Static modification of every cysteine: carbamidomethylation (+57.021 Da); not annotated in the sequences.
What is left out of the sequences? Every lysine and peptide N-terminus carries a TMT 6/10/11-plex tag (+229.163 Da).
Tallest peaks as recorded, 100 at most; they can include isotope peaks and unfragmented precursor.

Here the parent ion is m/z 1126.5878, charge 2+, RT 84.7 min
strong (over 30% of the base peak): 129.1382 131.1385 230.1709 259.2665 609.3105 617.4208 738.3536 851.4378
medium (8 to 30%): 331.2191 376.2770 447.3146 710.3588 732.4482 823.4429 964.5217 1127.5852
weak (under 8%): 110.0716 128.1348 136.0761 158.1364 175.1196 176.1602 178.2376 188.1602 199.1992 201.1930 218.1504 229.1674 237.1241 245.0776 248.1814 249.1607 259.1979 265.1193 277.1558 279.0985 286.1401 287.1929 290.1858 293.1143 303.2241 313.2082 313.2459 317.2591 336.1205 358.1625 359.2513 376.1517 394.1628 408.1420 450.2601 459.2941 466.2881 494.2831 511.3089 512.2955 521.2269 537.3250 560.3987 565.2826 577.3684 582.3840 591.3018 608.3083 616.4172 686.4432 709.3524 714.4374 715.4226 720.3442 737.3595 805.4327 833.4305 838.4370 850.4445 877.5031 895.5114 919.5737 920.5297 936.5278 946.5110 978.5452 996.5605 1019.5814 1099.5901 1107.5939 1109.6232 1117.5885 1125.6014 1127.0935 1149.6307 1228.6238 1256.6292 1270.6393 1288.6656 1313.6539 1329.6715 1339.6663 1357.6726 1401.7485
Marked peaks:
  738.3536 b4
  609.3105 b3
  129.1382 tag reporter
  617.4208 y4
  131.1385 tag reporter
  851.4378 b5
  230.1709 intact tag
  964.5217 b6
  376.2770 y1
  447.3146 y2
  732.4482 y5
  710.3588 a4
  823.4429 a5
  331.2191 b1
  1256.6292 b8
  303.2241 a1
  494.2831 b2
  560.3987 y3
  996.5605 y7
  895.5114 y6
  936.5278 a6
  136.0761 immonium Y
  466.2881 a2
  408.1420 int. YDE
  1288.6656 y9
  715.4226 y5-17
  1339.6663 b9-18
  720.3442 b4-18
  376.1517 int. YET-18
  245.0776 int. DE
  1357.6726 b9
  1401.7485 y10
  946.5110 b6-18
  358.1625 int. DEI
  279.0985 int. YD
  249.1607 int. LY-28
  277.1558 int. LY
  293.1143 int. YE
  1107.5939 y8-18
  591.3018 b3-18
  833.4305 b5-18
  128.1348 tag reporter
  521.2269 int. YDEI
  978.5452 y7-18
  265.1193 int. TY
  1117.5885 prec-18^2
  359.2513 y1-17
  394.1628 int. YET
  286.1401 int. N(deam)GI
  237.1241 int. TY-28
  336.1205 int. YN(deam)G
Leading candidate: TYDEILYETYN(deam)GIAK
Reliability: high, 99%
Monoisotopic mass: 2251.1666 Da; Mass error: -2.5 ppm; Share of listed intensity explained: 73%; Bond coverage: 13 of 14; Source protein: 1,4-dihydroxy-2-naphthoyl-CoA synthase (menB, P23966); Protein positions: 9-23; Species: Bacillus subtilis; Stretches of unproven order: Y7-E8

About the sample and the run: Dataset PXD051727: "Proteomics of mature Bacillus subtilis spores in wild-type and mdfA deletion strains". Taxonomy: Bacillus subtilis PY79. Sample details: strain: PY79; material: mature spores; extract: high pH reversed-phase peptide fraction; fraction: 3. Digestion was done with trypsin. The data come from Orbitrap Fusion.